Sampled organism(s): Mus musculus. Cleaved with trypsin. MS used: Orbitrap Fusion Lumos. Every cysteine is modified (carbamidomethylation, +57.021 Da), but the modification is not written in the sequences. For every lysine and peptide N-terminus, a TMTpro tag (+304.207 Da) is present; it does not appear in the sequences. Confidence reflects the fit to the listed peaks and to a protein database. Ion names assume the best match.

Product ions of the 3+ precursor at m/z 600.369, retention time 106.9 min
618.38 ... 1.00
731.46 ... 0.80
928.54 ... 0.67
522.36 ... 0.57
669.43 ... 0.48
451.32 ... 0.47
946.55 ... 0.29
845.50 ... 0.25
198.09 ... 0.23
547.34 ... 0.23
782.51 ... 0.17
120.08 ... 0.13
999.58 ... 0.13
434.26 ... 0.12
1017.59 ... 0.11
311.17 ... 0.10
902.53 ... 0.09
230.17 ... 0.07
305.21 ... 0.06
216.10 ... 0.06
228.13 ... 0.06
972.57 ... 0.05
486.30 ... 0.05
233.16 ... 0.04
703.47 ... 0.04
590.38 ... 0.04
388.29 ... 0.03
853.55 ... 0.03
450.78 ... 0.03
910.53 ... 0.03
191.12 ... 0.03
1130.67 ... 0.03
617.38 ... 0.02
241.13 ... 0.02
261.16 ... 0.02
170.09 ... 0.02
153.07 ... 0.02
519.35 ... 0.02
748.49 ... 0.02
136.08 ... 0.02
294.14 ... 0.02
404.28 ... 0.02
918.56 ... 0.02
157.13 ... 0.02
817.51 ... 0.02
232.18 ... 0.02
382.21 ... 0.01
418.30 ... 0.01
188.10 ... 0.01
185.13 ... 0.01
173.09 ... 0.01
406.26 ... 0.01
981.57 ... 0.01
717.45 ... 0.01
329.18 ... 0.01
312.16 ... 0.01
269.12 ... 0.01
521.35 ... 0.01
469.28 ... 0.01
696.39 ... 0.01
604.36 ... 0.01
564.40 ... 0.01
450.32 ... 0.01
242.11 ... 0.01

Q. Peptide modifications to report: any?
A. The answer is no.

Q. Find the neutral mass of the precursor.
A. Take the m/z, subtract 1.00728, multiply what remains by 3, and you get 1798.085 Da.

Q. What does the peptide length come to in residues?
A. 11 residues.

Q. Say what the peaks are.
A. 451.32 -> y1 +K; 522.36 -> y2 +A; 669.43 -> y3 +F; 782.51 -> y4 +L; 853.55 -> y5 +A; 434.26 -> b1 +E; 547.34 -> b2 +L; 618.38 -> b3 +A; 731.46 -> b4 +L; 845.50 -> b5 +N; 946.55 -> b6 +T; 1017.59 -> b7 +A; 1130.67 -> b8 +L; 928.54 -> b6-18; 999.58 -> b7-18; 406.26 -> a1; 519.35 -> a2; 590.38 -> a3; 703.47 -> a4; 817.51 -> a5; 918.56 -> a6; 157.13 -> int LA-28; 173.09 -> int TA; 185.13 -> int LA; 188.10 -> int NT-28; 198.09 -> int NT-18; 216.10 -> int NT; 228.13 -> int LN; 233.16 -> int LF-28; 261.16 -> int LF; 311.17 -> int LNT-18; 329.18 -> int LNT; 120.08 -> Imm-F; 305.21 -> whole tag

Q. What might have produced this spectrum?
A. ELALNTALFAK
How sure: 0.99

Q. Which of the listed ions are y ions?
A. y1, y2, y3, y4 and y5.

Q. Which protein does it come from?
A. Sorting nexin-1 (Snx1, Q9WV80), residues 339 to 349.

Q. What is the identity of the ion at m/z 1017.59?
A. For m/z 1017.59, the assignment is b7: the first 7 residues (ELALNTA), charge 1+.

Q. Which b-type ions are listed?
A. b1, b2, b3, b4, b5, b6, b7 and b8.